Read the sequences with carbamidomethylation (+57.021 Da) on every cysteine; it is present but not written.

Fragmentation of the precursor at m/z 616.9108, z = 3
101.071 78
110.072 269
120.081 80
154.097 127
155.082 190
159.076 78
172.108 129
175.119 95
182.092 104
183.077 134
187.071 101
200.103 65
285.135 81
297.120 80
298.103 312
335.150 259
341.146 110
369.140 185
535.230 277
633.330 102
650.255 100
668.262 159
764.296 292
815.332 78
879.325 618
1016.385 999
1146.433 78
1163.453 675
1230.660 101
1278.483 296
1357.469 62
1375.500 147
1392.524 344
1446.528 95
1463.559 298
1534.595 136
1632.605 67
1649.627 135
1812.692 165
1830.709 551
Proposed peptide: QADAANN[Deamidated]FHDNDAECR, strong; alternatively QADAAN[Deamidated]NFHDNDAECR, very weak
Modified residues: deamidation on N7; Elemental formula: C72H105N25O31S; Calculated monoisotopic mass: 1847.7129 Da; Share of listed intensity explained: 83%; Cleavages seen: 13 of 15; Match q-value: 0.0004; Protein: Variant surface glycoprotein MITAT 1.2 (P26332); Location: 199-214; Observed mass: 1847.711 Da
Peak annotations, taking the likeliest candidate:
a1: 101.071
imm. H: 110.072
imm. F: 120.081
AD-CO internal: 159.076
a2: 172.108
y1: 175.119
b2-H2O: 182.092
b2-NH3: 183.077
AD internal: 187.071
b2: 200.103
FH internal: 285.135
b3-H2O: 297.120
b3-NH3: 298.103
y2: 335.150
b4-NH3: 369.140
y4: 535.230
y5: 650.255
b7-H2O: 668.262
y6: 764.296
b8-H2O: 815.332
y7: 879.325
y8: 1016.385
y9-NH3: 1146.433
y9: 1163.453
y10: 1278.483
y11-NH3: 1375.500
y11: 1392.524
y12-NH3: 1446.528
y12: 1463.559
y13: 1534.595
y14-NH3: 1632.605
y14: 1649.627

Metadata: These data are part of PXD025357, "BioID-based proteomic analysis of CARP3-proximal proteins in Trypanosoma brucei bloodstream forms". The sample was obtained from Trypanosoma brucei. The sample: material: cells; time: bloodstream form. The protease used was trypsin. Spectra from Q Exactive. The peak lists were processed by MaxQuant, which moves fragments of known charge to their 1+ m/z.